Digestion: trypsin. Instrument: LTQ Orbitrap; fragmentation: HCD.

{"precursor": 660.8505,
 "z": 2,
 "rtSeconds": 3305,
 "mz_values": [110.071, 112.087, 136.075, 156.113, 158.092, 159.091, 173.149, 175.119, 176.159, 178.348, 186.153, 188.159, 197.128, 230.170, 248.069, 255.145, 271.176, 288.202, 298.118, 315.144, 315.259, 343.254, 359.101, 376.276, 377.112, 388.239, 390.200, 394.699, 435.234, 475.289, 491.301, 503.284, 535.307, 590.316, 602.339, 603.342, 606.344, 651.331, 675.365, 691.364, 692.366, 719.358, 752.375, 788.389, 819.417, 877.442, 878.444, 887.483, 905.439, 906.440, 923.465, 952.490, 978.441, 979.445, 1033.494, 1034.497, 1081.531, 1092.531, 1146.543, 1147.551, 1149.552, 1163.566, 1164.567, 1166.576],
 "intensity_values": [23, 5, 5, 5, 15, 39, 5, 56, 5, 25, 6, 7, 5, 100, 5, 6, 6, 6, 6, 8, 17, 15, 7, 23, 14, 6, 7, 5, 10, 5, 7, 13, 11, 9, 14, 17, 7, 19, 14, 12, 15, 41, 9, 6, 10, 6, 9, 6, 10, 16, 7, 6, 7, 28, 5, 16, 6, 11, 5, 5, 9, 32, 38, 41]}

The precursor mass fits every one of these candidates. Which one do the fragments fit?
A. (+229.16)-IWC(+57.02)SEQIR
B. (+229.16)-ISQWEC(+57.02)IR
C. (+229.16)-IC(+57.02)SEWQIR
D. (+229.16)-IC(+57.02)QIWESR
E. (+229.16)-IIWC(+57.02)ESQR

It is C, (+229.16)-IC(+57.02)SEWQIR. Matching b and y ions: 6 for A, 5 for B, 10 for C, 4 for D and 3 for E.

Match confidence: very high
Matched peaks: 175.119 (y1); 288.202 (y2); 602.339 (y4); 978.441 (y7); 343.254 (b1); 503.284 (b2); 590.316 (b3); 719.358 (b4); 905.439 (b5); 1033.494 (b6); 158.092 (y1-NH3); 271.176 (y2-NH3); 315.259 (a1); 475.289 (a2); 691.364 (a4); 877.442 (a5); 359.101 (internal-C(+57.02)SE-H2O); 377.112 (internal-C(+57.02)SE); 112.087 (imm(R-NH3)); 159.091 (imm(W)); 230.170 (intact tag)